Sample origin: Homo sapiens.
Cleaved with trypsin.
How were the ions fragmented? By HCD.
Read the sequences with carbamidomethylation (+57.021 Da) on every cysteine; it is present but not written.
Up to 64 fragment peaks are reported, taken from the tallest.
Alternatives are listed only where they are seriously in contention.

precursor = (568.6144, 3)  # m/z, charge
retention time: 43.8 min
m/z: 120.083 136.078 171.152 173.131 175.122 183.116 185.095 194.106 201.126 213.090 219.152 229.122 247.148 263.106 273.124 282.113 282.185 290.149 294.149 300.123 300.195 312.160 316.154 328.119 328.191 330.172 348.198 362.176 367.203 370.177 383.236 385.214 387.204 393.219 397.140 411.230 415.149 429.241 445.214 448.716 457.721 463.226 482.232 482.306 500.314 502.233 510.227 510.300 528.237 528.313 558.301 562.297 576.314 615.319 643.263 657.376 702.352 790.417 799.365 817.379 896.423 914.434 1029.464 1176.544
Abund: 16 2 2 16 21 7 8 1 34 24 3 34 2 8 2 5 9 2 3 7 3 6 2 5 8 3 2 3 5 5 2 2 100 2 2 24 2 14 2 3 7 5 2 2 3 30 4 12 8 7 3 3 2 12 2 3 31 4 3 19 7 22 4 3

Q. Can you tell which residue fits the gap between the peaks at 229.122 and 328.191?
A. The step is 99.069; valine (V) has residue mass 99.068 and matches it.

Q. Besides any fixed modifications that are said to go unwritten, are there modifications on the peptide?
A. None to report.

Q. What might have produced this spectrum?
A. VEVTVFDPDSLDPDR
Est. probability: 0.99
Lower-ranked matches: n/a

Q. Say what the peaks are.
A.
175.122 → y1
290.149 → y2
387.204 → y3
194.106 → y3 2+
502.233 → y4
615.319 → y5
702.352 → y6
817.379 → y7
914.434 → y8
457.721 → y8 2+
1029.464 → y9
1176.544 → y10
229.122 → b2
328.191 → b3
429.241 → b4
528.313 → b5
273.124 → y2-NH3
370.177 → y3-NH3
799.365 → y7-H2O
896.423 → y8-H2O
448.716 → y8-H2O 2+
411.230 → b4-H2O
510.300 → b5-H2O
657.376 → b6-H2O
201.126 → a2
300.195 → a3
500.314 → a5
185.095 → internal DP-CO
213.090 → internal DP
219.152 → internal VF-CO
247.148 → internal VF
263.106 → internal FD
282.113 → internal PDS-H2O
300.123 → internal PDS
312.160 → internal EVT-H2O
316.154 → internal DSL
328.119 → internal DPD
330.172 → internal EVT
348.198 → internal TVF
362.176 → internal VFD
415.149 → internal DPDS
463.226 → internal TVFD
528.237 → internal PDSLD
120.083 → immonium F

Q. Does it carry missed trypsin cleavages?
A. None present.